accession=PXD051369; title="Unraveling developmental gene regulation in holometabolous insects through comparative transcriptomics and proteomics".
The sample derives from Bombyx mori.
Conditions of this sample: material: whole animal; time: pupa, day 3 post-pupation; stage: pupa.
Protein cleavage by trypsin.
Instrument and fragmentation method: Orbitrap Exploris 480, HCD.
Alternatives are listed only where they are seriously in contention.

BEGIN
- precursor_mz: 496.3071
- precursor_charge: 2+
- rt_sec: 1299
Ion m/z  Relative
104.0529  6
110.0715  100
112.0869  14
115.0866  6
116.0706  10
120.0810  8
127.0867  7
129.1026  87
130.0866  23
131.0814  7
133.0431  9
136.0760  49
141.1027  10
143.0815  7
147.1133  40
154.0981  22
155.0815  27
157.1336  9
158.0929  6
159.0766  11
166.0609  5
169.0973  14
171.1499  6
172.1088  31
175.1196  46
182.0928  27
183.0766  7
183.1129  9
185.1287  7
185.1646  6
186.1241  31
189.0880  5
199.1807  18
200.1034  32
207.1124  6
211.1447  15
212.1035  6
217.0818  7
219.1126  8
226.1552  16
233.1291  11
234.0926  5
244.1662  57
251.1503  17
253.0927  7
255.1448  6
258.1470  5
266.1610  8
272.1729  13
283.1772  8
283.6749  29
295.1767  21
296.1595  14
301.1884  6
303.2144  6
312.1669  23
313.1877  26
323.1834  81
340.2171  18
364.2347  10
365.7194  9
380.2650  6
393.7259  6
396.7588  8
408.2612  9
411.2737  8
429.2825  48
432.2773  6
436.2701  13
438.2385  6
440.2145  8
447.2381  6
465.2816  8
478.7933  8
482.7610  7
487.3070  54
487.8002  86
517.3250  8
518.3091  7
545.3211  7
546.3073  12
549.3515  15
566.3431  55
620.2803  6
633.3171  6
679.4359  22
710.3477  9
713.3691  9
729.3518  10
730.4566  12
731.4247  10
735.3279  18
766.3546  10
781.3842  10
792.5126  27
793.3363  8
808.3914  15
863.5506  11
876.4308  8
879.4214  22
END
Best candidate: QALIHK[Carbamidomethyl]PK
Assignment confidence: 75%
Close rivals: something else, probability 25%
Observed mass: 990.600 Da
Assigned peaks:
110.0715  Imm-H
129.1026  y1-H2O
130.0866  y1-NH3
147.1133  y1
157.1336  internal AL-CO
172.1088  a2
182.0928  b2-H2O
183.0766  b2-NH3
185.1287  internal AL
200.1034  b2
226.1552  y2-H2O
244.1662  y2
251.1503  internal IH
283.1772  internal K[Carbamidomethyl]P
283.6749  y4^2
295.1767  b3-H2O
296.1595  b3-NH3
313.1877  b3
323.1834  internal HK[Carbamidomethyl]
340.2171  y5^2
364.2347  internal LIH
365.7194  b6-H2O^2
396.7588  y6^2
408.2612  b4-H2O
411.2737  y3-H2O
429.2825  y3
432.2773  y7^2
436.2701  internal IHK[Carbamidomethyl]
487.3070  p-H2O^2
545.3211  b5-H2O
546.3073  b5-NH3
549.3515  internal LIHK[Carbamidomethyl]
566.3431  y4
731.4247  b6-NH3
792.5126  y6
863.5506  y7